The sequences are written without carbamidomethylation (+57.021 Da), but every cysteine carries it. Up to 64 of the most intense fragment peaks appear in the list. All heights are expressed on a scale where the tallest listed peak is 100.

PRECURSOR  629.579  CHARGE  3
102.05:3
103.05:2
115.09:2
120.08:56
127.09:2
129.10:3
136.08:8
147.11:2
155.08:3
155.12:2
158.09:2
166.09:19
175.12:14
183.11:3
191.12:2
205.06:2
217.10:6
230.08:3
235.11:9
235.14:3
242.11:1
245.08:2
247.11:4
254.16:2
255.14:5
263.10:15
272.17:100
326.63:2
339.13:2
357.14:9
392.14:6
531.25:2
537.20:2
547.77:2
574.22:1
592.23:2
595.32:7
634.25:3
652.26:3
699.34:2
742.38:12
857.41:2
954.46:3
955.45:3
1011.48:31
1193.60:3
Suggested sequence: FDEYFSQSCAPGSDPR, carrying an aluminium ion in place of three protons (+23.958 Da) at an undetermined site, probability 40%; alternatively other, probability 60%
Precursor neutral mass: 1885.715 Da
Peak annotations:
102.05:3 = immonium E
103.05:2 = ?
115.09:2 = ?
120.08:56 = immonium F
127.09:2 = int PG-CO
129.10:3 = ?
136.08:8 = immonium Y
147.11:2 = ?
155.08:3 = int PG
155.12:2 = ?
158.09:2 = y1-NH3+
166.09:19 = ?
175.12:14 = y1+
183.11:3 = ?
191.12:2 = ?
205.06:2 = ?
217.10:6 = ?
230.08:3 = ?
235.11:9 = a2+
235.14:3 = ?
242.11:1 = int PGS
245.08:2 = int DE
247.11:4 = ?
254.16:2 = y2-H2O+
255.14:5 = y2-NH3+
263.10:15 = b2+
272.17:100 = y2+
326.63:2 = y6++
339.13:2 = ?
357.14:9 = ?
392.14:6 = b3+
531.25:2 = ?
537.20:2 = b4-H2O+
547.77:2 = ?
574.22:1 = ?
592.23:2 = ?
595.32:7 = ?
634.25:3 = y6-H2O+
652.26:3 = y6+
699.34:2 = ?
742.38:12 = ?
857.41:2 = ?
954.46:3 = ?
955.45:3 = ?
1011.48:31 = ?
1193.60:3 = ?

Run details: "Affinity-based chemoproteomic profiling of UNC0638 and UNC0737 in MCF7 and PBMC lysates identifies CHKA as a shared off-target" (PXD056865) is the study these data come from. This sample is of Homo sapiens origin. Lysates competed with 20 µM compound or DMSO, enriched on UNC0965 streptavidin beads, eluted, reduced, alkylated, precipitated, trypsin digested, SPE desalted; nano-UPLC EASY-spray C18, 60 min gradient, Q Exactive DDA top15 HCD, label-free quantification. Conditions of this sample: strain: peripheral blood mononuclear cells; material: whole cell lysate; extract: affinity pull-down on immobilised UNC0965 (biotinylated UNC0638). Enzymatic digestion was performed using trypsin. Measurements were performed with Q Exactive as the instrument. These are deconvoluted peaks, so an ion of higher charge, the precursor included, can appear at its 1+ m/z.